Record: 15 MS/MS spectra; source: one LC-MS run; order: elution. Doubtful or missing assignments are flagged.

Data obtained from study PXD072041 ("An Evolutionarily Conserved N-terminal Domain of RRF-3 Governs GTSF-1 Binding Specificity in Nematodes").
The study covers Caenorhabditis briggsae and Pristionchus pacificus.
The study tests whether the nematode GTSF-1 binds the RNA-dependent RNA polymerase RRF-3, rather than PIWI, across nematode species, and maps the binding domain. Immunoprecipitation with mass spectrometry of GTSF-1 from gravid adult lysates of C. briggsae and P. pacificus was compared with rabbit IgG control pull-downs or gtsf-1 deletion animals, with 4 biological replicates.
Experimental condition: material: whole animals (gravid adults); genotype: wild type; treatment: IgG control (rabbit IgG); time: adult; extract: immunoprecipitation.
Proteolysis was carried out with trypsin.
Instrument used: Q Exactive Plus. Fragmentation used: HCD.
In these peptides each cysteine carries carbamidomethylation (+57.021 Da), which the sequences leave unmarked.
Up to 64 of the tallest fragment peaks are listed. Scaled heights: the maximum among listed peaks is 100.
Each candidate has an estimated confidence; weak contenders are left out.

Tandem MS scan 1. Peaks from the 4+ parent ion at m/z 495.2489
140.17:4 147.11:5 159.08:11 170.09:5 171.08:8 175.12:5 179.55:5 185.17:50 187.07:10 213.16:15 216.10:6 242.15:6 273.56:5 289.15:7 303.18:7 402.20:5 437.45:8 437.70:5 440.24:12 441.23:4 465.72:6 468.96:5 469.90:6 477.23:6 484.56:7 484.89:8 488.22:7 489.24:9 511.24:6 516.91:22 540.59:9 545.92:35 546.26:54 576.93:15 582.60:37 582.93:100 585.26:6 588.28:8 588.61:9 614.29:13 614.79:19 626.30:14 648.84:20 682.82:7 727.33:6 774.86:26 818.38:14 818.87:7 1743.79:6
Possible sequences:
#1 VLQSPSHHQQQEHHQR as its M+2 isotope (99%)
Chemical formula: C82H126N32O26; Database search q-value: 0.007; Species: Pristionchus pacificus
Peak annotations: 175.12 [y1], 185.17 [a2], 213.16 [b2], 289.15 [y4++], 303.18 [y2], 440.24 [y3], 484.56 [y11+++], 484.89 [y11+++ isotope], 516.91 [y12+++], 545.92 [y13+++], 546.26 [y13+++ isotope], 588.61 [y14+++], 614.29 [y9++], 614.79 [y9++ isotope], 626.30 [y15+++], 682.82 [y10++], 774.86 [y12++], 818.38 [y13++]

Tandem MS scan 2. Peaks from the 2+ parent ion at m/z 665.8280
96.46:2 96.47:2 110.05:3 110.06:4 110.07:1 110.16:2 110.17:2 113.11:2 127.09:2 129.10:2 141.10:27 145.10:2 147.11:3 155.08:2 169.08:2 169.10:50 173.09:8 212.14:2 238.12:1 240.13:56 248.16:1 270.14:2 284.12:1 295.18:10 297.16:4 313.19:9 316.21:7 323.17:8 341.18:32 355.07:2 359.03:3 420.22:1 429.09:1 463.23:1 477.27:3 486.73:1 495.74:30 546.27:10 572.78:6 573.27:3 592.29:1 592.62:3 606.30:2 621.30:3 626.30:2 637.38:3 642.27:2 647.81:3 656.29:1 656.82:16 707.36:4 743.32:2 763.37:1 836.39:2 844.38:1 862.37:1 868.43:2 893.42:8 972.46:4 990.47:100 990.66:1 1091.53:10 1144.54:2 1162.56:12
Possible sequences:
#1 (+26)-AAATPGETEQTTK (85%)
Precursor mass error: +0.2 ppm; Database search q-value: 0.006; Species: Pristionchus pacificus
Peak annotations: 127.09 [PG-CO internal], 129.10 [y1-H2O], 141.10 [a2], 145.10 [AT-CO internal], 147.11 [y1], 155.08 [PG internal], 169.10 [b2], 173.09 [AT internal], 212.14 [a3], 240.13 [b3], 248.16 [y2], 270.14 [ATP internal], 284.12 [PGE internal], 313.19 [a4], 323.17 [b4-H2O], 341.18 [b4], 420.22 [b5-H2O], 477.27 [y4], 486.73 [y9-H2O++], 495.74 [y9++], 546.27 [y10++], 572.78 [y11-H2O++], 573.27 [y11-NH3++], 606.30 [y5], 642.27 [PGETEQ internal], 656.82 [precursor-H2O++], 707.36 [y6], 893.42 [y8], 972.46 [y9-H2O], 990.47 [y9], 1091.53 [y10], 1144.54 [y11-H2O], 1162.56 [y11]

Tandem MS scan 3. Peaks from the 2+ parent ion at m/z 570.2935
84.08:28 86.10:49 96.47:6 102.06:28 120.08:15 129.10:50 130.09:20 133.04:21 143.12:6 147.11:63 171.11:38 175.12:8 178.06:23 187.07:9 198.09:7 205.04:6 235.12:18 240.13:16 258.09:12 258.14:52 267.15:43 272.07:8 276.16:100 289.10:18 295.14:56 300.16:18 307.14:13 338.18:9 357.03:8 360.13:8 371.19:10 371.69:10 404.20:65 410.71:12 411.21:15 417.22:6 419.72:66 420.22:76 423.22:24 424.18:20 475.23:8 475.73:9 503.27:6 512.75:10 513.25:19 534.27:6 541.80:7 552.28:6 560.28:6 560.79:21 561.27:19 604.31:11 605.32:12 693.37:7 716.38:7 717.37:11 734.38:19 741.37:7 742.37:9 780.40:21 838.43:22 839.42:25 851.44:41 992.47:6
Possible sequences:
#1 LGEPHTVPCK as its M+2 isotope (99%)
Chemical formula: C49H80N14O15S; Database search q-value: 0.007; Species: Pristionchus pacificus
Peak annotations: 84.08 [Imm-K-NH3], 86.10 [Imm-L/I], 102.06 [Imm-E], 129.10 [y1-H2O], 130.09 [y1-NH3], 133.04 [Imm-C(cam)], 143.12 [a2], 147.11 [y1], 171.11 [b2], 300.16 [b3], 307.14 [y2], 338.18 [HTV internal], 371.19 [y6++], 371.69 [y6++ isotope], 404.20 [y3], 410.71 [y7-H2O++], 411.21 [y7-H2O++ isotope], 419.72 [y7++], 420.22 [y7++ isotope], 475.23 [y8-H2O++], 475.73 [y8-H2O++ isotope], 503.27 [y4], 512.75 [y9++], 513.25 [y9++ isotope], 534.27 [b5], 560.28 [precursor-H2O++], 560.79 [precursor-H2O++ isotope], 604.31 [y5], 605.32 [y5 isotope], 716.38 [b7-H2O], 717.37 [b7-H2O isotope], 734.38 [b7], 741.37 [y6], 742.37 [y6 isotope], 838.43 [y7], 839.42 [y7 isotope]

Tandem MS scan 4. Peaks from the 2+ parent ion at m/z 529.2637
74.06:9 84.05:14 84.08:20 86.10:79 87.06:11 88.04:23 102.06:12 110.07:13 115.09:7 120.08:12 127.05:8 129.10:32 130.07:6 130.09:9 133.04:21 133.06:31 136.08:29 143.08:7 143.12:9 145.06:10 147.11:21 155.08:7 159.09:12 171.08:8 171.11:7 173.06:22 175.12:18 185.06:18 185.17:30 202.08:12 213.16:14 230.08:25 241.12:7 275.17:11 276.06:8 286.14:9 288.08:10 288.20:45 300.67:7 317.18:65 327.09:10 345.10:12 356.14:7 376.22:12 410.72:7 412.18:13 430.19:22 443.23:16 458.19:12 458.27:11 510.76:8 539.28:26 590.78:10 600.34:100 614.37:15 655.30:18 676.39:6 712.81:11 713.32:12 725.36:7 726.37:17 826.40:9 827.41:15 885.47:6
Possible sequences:
#1 GDDGLEPVQK (95%)
Chemical formula: C44H72N12O18; Precursor mass error: +3.9 ppm; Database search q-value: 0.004; Species: Pristionchus pacificus
Peak annotations: 84.05 [Imm-E-H2O], 84.08 [Imm-K-NH3], 86.10 [Imm-L/I], 88.04 [Imm-D], 102.06 [Imm-E], 129.10 [y1-H2O], 130.09 [y1-NH3], 145.06 [a2], 147.11 [y1], 173.06 [b2], 275.17 [y2], 286.14 [DGL internal], 288.08 [b3], 300.67 [y5++], 327.09 [b4-H2O], 345.10 [b4], 430.19 [a5], 443.23 [y8++], 458.19 [b5], 600.34 [y5], 885.47 [y8]

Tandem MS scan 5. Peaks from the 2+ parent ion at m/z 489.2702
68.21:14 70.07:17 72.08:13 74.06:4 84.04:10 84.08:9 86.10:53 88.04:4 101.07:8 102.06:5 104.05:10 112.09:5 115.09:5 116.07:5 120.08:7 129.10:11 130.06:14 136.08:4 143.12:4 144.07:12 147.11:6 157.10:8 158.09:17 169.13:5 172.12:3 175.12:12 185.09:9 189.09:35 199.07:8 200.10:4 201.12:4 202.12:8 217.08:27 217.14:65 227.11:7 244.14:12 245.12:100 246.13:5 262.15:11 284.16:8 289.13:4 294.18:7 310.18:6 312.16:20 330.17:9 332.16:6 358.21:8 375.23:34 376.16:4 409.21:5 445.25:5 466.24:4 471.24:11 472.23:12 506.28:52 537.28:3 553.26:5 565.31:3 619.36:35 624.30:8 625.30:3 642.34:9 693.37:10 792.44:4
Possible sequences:
#1 SPVGVNTFR as its M+1 isotope (40%)
Peak annotations: 70.07 [Imm-P], 72.08 [Imm-V], 74.06 [Imm-T], 112.09 [Imm-R-NH3], 120.08 [Imm-F], 157.10 [a2], 158.09 [y1-NH3], 175.12 [y1], 185.09 [b2], 284.16 [b3], 445.25 [y8++], 537.28 [y4], 693.37 [y6], 792.44 [y7]

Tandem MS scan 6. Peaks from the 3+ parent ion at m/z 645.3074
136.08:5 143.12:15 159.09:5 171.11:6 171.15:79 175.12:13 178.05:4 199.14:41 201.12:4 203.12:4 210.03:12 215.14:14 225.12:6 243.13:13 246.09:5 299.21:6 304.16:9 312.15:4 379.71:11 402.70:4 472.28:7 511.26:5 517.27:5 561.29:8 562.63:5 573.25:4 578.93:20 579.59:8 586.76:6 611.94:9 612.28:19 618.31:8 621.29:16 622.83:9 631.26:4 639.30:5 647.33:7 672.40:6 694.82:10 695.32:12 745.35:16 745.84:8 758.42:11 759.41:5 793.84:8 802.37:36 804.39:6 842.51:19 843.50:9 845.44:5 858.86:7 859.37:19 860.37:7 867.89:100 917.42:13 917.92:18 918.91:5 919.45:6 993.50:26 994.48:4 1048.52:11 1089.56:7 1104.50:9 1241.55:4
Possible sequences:
#1 VVMNTFHNGEWGKEER as its M+1 isotope (99%)
Chemical formula: C84H125N25O26S; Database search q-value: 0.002; Species: Pristionchus pacificus
Peak annotations: 159.09 [Imm-W], 171.15 [a2], 175.12 [y1], 199.14 [b2], 246.09 [MN internal], 304.16 [y2], 402.70 [y6++], 561.29 [y4], 578.93 [y14+++], 612.28 [y10-H2O++], 618.31 [y5], 621.29 [y10++], 639.30 [precursor-NH3+++], 694.82 [y11++], 695.32 [y11++ isotope], 745.35 [y12++], 793.84 [y13-NH3++], 802.37 [y13++], 804.39 [y6], 859.37 [y14-NH3++], 867.89 [y14++], 917.42 [y15++], 917.92 [y15++ isotope], 1104.50 [y9], 1241.55 [y10]

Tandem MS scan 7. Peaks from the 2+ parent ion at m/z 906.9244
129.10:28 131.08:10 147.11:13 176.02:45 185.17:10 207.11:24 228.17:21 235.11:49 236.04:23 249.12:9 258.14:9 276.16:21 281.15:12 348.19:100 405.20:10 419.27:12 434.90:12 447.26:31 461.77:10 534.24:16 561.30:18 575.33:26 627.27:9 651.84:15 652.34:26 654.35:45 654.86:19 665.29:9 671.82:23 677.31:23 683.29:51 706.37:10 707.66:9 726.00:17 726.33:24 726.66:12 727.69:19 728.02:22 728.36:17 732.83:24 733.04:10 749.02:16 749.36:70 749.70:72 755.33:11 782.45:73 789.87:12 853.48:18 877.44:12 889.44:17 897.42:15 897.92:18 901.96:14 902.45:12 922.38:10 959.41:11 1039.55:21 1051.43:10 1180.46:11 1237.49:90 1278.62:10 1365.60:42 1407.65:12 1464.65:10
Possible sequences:
#1 SFLVKGEECEVEEEK as its M+1 isotope (99%)
Chemical formula: C77H122N18O30S; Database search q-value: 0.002
Peak annotations: 129.10 [y1-H2O], 147.11 [y1], 207.11 [a2], 235.11 [b2], 258.14 [y2-H2O], 276.16 [y2], 348.19 [b3], 405.20 [y3], 419.27 [a4], 447.26 [b4], 534.24 [y4], 683.29 [y11++], 732.83 [y12++], 897.42 [precursor-H2O++], 897.92 [precursor-H2O++ isotope], 922.38 [y7], 1051.43 [y8], 1180.46 [y9], 1237.49 [y10], 1278.62 [b11], 1365.60 [y11], 1407.65 [b12], 1464.65 [y12]

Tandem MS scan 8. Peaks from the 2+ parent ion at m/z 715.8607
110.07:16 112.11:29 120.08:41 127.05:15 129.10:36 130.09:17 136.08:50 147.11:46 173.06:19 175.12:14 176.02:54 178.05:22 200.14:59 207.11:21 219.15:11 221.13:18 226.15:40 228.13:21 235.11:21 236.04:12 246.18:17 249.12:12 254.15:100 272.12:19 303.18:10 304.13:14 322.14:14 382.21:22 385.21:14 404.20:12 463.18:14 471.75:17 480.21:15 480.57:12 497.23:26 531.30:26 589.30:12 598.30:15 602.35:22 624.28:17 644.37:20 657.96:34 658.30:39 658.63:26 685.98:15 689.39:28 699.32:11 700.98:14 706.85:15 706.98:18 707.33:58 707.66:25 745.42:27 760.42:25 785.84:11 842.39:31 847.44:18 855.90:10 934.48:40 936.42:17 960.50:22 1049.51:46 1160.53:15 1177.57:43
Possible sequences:
#1 (+26)-LNQDSSASAGDIVK (75%)
Peak annotations: 112.11 [a1], 129.10 [y1-H2O], 130.09 [y1-NH3], 147.11 [y1], 226.15 [a2], 246.18 [y2], 254.15 [b2], 382.21 [b3], 385.21 [GDIV internal], 480.21 [b4-NH3], 497.23 [b4], 589.30 [y12++], 602.35 [y6], 689.39 [y7], 706.85 [precursor-H2O++], 760.42 [y8], 847.44 [y9], 934.48 [y10], 1049.51 [y11], 1160.53 [y12-NH3], 1177.57 [y12]

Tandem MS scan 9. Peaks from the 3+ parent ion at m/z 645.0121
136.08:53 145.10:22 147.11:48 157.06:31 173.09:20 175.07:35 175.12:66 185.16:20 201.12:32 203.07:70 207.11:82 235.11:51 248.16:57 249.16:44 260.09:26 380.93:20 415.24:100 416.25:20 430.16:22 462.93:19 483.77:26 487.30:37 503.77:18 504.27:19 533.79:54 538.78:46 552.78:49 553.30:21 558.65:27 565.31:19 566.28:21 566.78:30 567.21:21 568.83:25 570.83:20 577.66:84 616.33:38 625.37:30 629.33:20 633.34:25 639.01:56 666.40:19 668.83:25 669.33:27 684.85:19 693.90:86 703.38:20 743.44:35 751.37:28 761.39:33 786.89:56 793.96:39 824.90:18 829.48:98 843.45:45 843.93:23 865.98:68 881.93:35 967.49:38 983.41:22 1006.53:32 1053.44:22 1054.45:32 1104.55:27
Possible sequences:
#1 SN(deam)GSTVHIGIHPSNVAITK (95%)
Chemical formula: C83H137N25O28; Precursor mass error: +4.1 ppm; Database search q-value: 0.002
Peak annotations: 147.11 [y1], 175.07 [a2], 201.12 [TV internal], 203.07 [b2], 248.16 [y2], 260.09 [b3], 415.24 [y8++], 430.16 [b5-H2O], 483.77 [y9++], 552.78 [b11++], 558.65 [y16+++], 568.83 [y11++], 577.66 [y17+++], 625.37 [y12++], 639.01 [precursor-H2O+++], 693.90 [y13++], 743.44 [y14++], 751.37 [b15++], 786.89 [b16++], 793.96 [y15++], 829.48 [y8], 865.98 [y17++], 967.49 [b10], 1104.55 [b11]

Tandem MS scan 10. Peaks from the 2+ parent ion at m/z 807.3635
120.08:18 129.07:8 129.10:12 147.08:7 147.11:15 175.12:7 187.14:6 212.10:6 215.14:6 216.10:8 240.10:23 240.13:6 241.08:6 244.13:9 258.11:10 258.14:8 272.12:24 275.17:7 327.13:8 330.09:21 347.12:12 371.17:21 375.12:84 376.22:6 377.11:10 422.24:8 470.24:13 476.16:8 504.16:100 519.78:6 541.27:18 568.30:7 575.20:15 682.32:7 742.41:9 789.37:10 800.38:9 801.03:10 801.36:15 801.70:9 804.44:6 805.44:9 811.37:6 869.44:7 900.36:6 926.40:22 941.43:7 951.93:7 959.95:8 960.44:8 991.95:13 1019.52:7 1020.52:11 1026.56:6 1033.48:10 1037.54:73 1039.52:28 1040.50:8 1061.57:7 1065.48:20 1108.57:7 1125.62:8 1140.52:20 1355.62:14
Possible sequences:
#1 EQSQTLDEEMFQK as its M+1 isotope (99%)
Chemical formula: C67H105N17O27S; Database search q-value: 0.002; Species: Pristionchus pacificus
Peak annotations: 120.08 [Imm-F], 129.10 [y1-H2O], 147.11 [y1], 240.10 [b2-H2O], 241.08 [b2-NH3], 258.11 [b2], 258.14 [y2-NH3], 275.17 [y2], 327.13 [b3-H2O], 422.24 [y3], 682.32 [y5], 811.37 [y6], 926.40 [y7], 1140.52 [y9], 1355.62 [y11]

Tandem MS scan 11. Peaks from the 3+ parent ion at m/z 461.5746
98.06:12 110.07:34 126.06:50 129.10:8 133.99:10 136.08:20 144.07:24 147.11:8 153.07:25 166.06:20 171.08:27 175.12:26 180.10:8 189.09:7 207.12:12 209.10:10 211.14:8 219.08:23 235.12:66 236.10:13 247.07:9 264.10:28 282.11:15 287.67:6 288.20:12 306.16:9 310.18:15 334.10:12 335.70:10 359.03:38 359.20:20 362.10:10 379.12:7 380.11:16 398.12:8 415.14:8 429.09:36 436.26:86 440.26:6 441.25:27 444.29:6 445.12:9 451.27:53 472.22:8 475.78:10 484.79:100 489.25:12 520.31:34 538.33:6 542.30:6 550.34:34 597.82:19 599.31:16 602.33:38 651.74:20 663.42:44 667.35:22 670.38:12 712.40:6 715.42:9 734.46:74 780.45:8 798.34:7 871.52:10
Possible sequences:
#1 (ac)-EQDPHALVYIR (75%)
Peak annotations: 110.07 [Imm-H], 136.08 [Imm-Y], 144.07 [a1], 175.12 [y1], 207.12 [PH-CO internal], 209.10 [HA internal], 235.12 [PH internal], 282.11 [b2-H2O], 288.20 [y2], 306.16 [PHA internal], 398.12 [b3-NH3], 436.26 [y7++], 451.27 [y3], 484.79 [y8++], 542.30 [y9++], 550.34 [y4], 597.82 [y10-NH3++], 663.42 [y5], 734.46 [y6], 871.52 [y7]

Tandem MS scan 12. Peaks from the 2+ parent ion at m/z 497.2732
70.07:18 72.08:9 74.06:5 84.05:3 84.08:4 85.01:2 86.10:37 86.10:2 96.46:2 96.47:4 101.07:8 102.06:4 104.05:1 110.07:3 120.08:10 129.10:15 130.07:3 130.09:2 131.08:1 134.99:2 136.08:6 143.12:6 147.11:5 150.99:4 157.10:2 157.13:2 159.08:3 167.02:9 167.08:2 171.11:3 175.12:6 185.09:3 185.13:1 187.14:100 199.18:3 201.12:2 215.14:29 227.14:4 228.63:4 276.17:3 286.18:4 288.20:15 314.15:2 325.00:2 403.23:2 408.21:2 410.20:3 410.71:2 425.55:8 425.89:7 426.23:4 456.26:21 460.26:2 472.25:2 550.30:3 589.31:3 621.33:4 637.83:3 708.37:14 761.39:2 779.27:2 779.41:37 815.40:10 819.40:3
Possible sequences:
#1 TLASAFDLR (99%)
Chemical formula: C44H72N12O14; Precursor mass error: +2.8 ppm; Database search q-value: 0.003; Species: Pristionchus pacificus
Peak annotations: 74.06 [a1], 86.10 [Imm-L/I], 120.08 [Imm-F], 131.08 [AS-CO internal], 157.13 [LA-CO internal], 159.08 [AS internal], 175.12 [y1], 185.13 [LA internal], 187.14 [a2], 215.14 [b2], 286.18 [b3], 288.20 [y2], 403.23 [y3], 550.30 [y4], 621.33 [y5], 708.37 [y6], 761.39 [y7-H2O], 779.41 [y7]

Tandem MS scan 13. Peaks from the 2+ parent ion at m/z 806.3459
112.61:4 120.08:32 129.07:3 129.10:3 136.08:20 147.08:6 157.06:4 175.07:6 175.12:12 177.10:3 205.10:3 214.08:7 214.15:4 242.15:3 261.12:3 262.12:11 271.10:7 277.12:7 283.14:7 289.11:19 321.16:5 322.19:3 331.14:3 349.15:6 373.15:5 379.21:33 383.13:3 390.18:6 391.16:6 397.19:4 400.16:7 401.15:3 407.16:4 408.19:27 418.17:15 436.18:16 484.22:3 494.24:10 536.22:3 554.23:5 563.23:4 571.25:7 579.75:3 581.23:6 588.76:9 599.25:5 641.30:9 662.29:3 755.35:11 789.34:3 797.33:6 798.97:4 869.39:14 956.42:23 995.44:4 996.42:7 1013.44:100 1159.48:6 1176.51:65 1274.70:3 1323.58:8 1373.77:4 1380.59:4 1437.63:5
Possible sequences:
#1 SSGGFYGSNNFDGFR (99%)
Chemical formula: C71H94N20O24; Precursor mass error: +1.4 ppm; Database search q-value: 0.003; Species: Pristionchus pacificus
Peak annotations: 120.08 [Imm-F], 136.08 [Imm-Y], 147.08 [a2], 157.06 [b2-H2O], 175.07 [b2], 175.12 [y1], 177.10 [GF-CO internal], 205.10 [GF internal], 214.08 [b3-H2O], 261.12 [a4], 262.12 [NF internal], 271.10 [b4-H2O], 289.11 [b4], 322.19 [y2], 349.15 [SGGF internal], 379.21 [y3], 408.19 [a5], 418.17 [b5-H2O], 436.18 [b5], 494.24 [y4], 571.25 [a6], 579.75 [y10-H2O++], 581.23 [b6-H2O], 588.76 [y10++], 599.25 [b6], 641.30 [y5], 662.29 [y11++], 755.35 [y6], 797.33 [precursor-H2O++], 869.39 [y7], 956.42 [y8], 995.44 [y9-H2O], 996.42 [y9-NH3], 1013.44 [y9], 1159.48 [y10-NH3], 1176.51 [y10], 1323.58 [y11], 1380.59 [y12], 1437.63 [y13]

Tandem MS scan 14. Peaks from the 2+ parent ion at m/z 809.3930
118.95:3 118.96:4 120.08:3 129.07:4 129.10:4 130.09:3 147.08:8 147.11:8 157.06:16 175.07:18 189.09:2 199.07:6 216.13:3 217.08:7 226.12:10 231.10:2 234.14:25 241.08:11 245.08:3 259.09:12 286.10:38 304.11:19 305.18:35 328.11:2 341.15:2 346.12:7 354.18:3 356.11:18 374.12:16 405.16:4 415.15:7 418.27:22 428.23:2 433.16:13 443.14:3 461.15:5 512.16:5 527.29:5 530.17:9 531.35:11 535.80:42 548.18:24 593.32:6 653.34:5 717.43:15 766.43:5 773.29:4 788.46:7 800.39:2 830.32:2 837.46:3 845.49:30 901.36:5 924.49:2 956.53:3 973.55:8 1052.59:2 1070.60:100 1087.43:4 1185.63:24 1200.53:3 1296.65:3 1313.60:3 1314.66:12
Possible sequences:
#1 SSEEDPQGAWLLASK (99%)
Chemical formula: C70H108N18O26; Precursor mass error: +2.0 ppm; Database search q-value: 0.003; Species: Pristionchus pacificus
Peak annotations: 129.07 [GA internal], 129.10 [y1-H2O], 130.09 [y1-NH3], 147.08 [a2], 147.11 [y1], 157.06 [b2-H2O], 175.07 [b2], 189.09 [SE-CO internal], 199.07 [SE-H2O internal], 216.13 [y2-H2O], 217.08 [SE internal], 226.12 [PQ internal], 231.10 [EE-CO internal], 234.14 [y2], 241.08 [EE-H2O internal], 245.08 [ED internal], 259.09 [EE internal], 286.10 [b3-H2O], 304.11 [b3], 305.18 [y3], 328.11 [SEE-H2O internal], 341.15 [DPQ internal], 346.12 [SEE internal], 354.18 [PQGA internal], 356.11 [EED-H2O internal], 374.12 [EED internal], 405.16 [a4], 415.15 [b4-H2O], 418.27 [y4], 433.16 [b4], 461.15 [SEED internal], 527.29 [y10-NH3++], 530.17 [b5-H2O], 531.35 [y5], 535.80 [y10++], 548.18 [b5], 593.32 [y11++], 653.34 [PQGAWL internal], 717.43 [y6], 773.29 [b7], 788.46 [y7], 800.39 [precursor-H2O++], 830.32 [b8], 845.49 [y8], 901.36 [b9], 973.55 [y9], 1052.59 [y10-H2O], 1070.60 [y10], 1087.43 [b10], 1185.63 [y11], 1200.53 [b11], 1296.65 [y12-H2O], 1313.60 [b12], 1314.66 [y12]

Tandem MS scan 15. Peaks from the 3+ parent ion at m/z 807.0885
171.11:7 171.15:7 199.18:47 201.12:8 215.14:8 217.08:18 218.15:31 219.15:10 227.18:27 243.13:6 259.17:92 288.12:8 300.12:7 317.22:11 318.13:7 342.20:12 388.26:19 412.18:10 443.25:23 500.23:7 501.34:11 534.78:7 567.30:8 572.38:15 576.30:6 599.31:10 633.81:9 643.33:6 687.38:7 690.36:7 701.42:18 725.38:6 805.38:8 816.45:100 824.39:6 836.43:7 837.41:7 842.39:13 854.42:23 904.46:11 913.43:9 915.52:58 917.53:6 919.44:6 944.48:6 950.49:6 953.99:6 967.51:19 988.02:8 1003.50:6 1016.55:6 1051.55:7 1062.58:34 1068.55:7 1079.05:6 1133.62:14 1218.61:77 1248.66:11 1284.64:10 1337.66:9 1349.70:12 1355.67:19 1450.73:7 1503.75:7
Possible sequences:
#1 LIDTPANELTTDAFVDEALAVAK as its M+2 isotope (99%)
Chemical formula: C107H173N25O38; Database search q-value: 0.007; Species: Pristionchus pacificus
Peak annotations: 171.11 [AV internal], 199.18 [a2], 201.12 [y2-NH3], 215.14 [LT internal], 217.08 [DT internal], 218.15 [y2], 227.18 [b2], 243.13 [EL internal], 288.12 [TDA internal], 300.12 [TTD-H2O internal], 317.22 [y3], 318.13 [TTD internal], 342.20 [b3], 388.26 [y4], 412.18 [PANE internal], 443.25 [b4], 501.34 [y5], 572.38 [y6], 701.42 [y7], 725.38 [b7], 816.45 [y8], 854.42 [b8], 915.52 [y9], 950.49 [b9-NH3], 967.51 [b9], 1062.58 [y10], 1068.55 [b10], 1133.62 [y11], 1248.66 [y12], 1284.64 [b12], 1337.66 [b13-H2O], 1349.70 [y13], 1355.67 [b13]